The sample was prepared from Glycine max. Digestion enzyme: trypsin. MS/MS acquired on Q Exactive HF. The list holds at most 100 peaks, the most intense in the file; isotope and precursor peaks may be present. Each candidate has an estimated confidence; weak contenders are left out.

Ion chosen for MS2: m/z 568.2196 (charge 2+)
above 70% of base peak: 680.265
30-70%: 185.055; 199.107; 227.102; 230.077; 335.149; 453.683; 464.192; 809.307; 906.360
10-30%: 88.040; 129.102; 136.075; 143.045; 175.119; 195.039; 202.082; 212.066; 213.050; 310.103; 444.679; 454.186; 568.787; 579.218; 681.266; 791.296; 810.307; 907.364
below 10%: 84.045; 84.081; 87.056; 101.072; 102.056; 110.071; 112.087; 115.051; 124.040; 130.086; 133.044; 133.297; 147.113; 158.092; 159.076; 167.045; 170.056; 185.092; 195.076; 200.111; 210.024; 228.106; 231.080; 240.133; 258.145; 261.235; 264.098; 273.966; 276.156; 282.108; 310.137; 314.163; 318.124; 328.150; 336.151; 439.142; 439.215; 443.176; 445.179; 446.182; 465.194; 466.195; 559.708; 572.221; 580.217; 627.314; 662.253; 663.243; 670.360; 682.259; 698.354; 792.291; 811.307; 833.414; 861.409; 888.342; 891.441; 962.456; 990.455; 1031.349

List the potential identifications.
{"DNPETDEC[+57.0215]R": "almost certain"}

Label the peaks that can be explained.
[(84.045, "imm E-H2O"), (87.056, "imm N"), (88.040, "a1"), (102.056, "imm E"), (112.087, "imm R-NH3"), (133.044, "imm C(cam)"), (158.092, "y1-NH3"), (175.119, "y1"), (199.107, "internal-PE-CO"), (200.111, "internal-PE-CO 13C"), (202.082, "a2"), (212.066, "b2-H2O"), (213.050, "b2-NH3"), (227.102, "internal-PE"), (228.106, "internal-PE 13C"), (230.077, "b2"), (231.080, "b2 13C"), (310.103, "b3-NH3"), (310.137, "internal-PET-H2O"), (318.124, "y2-NH3"), (328.150, "internal-PET"), (335.149, "y2"), (336.151, "y2 13C"), (439.142, "b4-NH3"), (443.176, "internal-PETD"), (444.679, "y7-H2O++"), (445.179, "y7-H2O++ 13C"), (446.182, "y3-H2O"), (453.683, "y7++"), (454.186, "y7++ 13C"), (464.192, "y3"), (465.194, "y3 13C"), (466.195, "y3 13C2"), (559.708, "parent-NH3++"), (572.221, "internal-PETDE"), (579.218, "y4"), (580.217, "y4 13C"), (662.253, "y5-H2O"), (663.243, "y5-NH3"), (680.265, "y5"), (681.266, "y5 13C"), (791.296, "y6-H2O"), (809.307, "y6"), (810.307, "y6 13C"), (811.307, "y6 13C2"), (888.342, "y7-H2O"), (906.360, "y7"), (907.364, "y7 13C")]

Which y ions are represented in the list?
y1, y2, y3, y4, y5, y6 and y7.

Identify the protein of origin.
CP12 domain-containing protein (LOC100814289, A0A0R0HT35), residues 117 to 125; it is shared, with other genes numbering 1.

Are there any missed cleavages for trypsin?
No, none.